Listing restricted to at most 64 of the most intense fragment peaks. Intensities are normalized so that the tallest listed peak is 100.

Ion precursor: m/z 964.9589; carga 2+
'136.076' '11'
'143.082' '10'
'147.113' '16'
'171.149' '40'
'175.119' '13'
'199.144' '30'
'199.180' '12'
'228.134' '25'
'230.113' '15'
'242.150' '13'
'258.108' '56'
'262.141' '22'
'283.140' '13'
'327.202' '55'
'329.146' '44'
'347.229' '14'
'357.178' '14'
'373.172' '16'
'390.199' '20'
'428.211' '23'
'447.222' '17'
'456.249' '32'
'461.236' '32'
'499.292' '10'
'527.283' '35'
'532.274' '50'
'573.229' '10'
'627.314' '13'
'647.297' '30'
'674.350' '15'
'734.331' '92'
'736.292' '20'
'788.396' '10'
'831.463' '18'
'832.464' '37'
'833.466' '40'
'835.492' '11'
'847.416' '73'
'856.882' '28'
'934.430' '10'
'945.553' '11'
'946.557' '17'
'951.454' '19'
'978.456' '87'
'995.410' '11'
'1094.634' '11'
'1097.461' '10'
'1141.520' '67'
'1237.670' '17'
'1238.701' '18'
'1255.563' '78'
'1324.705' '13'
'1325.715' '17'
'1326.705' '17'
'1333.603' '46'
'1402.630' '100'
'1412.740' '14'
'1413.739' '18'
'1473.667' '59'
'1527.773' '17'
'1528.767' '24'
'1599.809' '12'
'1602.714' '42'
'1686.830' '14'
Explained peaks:
y1: 147.113
y2: 262.141
y3: 390.199
y4: 461.236
y5: 532.274
y6: 647.297
y7: 734.331
y8: 847.416
y9: 978.456
y10: 1141.520
y11: 1255.563
y12: 1402.630
y13: 1473.667
y14: 1602.714
b2: 199.144
b3: 327.202
b4: 456.249
b5: 527.283
b6: 674.350
b7: 788.396
b8: 951.454
y3-NH3: 373.172
y15-H2O²⁺: 856.882
b8-NH3: 934.430
a2: 171.149
int AA: 143.082
int VQ: 228.134
int QE-CO: 230.113
int QE: 258.108
int QEA: 329.146
int VQE: 357.178
int VQEA: 428.211
imm. Y: 136.076
Possible sequences:
1. VVQEAFNYMLSDAAQDK	confident, 99%
Mods: none
Elemental formula: C84H129N21O29S
Precursor error: +2.4 ppm
Intensity explained: 70%
Backbone bonds with an ion: 15 of 16
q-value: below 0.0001
Observed mass: 1927.903 Da
Order taken from the database: none

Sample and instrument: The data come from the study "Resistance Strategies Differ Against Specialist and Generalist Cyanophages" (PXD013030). Sample details: organism: Synechococcus; treatment: cyanophage infection. Protease: trypsin. MS instrument: Q Exactive | fragmentation: HCD.